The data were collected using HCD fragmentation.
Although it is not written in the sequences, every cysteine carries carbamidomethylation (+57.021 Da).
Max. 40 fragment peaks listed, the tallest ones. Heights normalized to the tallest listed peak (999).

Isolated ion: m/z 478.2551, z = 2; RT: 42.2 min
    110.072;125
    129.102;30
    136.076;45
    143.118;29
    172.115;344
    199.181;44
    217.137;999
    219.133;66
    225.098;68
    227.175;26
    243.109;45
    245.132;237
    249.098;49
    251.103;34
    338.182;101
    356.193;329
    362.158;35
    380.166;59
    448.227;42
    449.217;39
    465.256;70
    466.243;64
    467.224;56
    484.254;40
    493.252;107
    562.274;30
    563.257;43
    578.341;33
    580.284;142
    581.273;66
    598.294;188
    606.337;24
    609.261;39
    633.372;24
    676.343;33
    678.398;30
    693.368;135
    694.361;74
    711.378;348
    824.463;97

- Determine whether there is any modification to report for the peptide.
  Nope.

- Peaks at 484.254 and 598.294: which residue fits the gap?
  The residue mass of asparagine (N) is 114.043, which matches the gap of 114.040.

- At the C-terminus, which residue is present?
  L/I (leucine or isoleucine).

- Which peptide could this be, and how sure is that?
  MLLNQHSL
Estimated confidence: very strong

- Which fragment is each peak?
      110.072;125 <imm(H)>
    129.102;30 <n/a>
    136.076;45 <n/a>
    143.118;29 <n/a>
    172.115;344 <n/a>
    199.181;44 <int LL-CO>
    217.137;999 <a(2)+>
    219.133;66 <y(2)+>
    225.098;68 <int HS>
    227.175;26 <int LL>
    243.109;45 <int NQ>
    245.132;237 <b(2)+>
    249.098;49 <n/a>
    251.103;34 <n/a>
    338.182;101 <y(3)-H2O+>
    356.193;329 <y(3)+>
    362.158;35 <n/a>
    380.166;59 <int NQH>
    448.227;42 <n/a>
    449.217;39 <n/a>
    465.256;70 <n/a>
    466.243;64 <y(4)-H2O+>
    467.224;56 <y(4)-NH3+>
    484.254;40 <y(4)+>
    493.252;107 <int LNQH>
    562.274;30 <n/a>
    563.257;43 <n/a>
    578.341;33 <n/a>
    580.284;142 <y(5)-H2O+>
    581.273;66 <y(5)-NH3+>
    598.294;188 <y(5)+>
    606.337;24 <n/a>
    609.261;39 <n/a>
    633.372;24 <n/a>
    676.343;33 <n/a>
    678.398;30 <n/a>
    693.368;135 <y(6)-H2O+>
    694.361;74 <n/a>
    711.378;348 <y(6)+>
    824.463;97 <y(7)+>

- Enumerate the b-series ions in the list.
  b2.

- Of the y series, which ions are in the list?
  y2, y3, y4, y5, y6 and y7.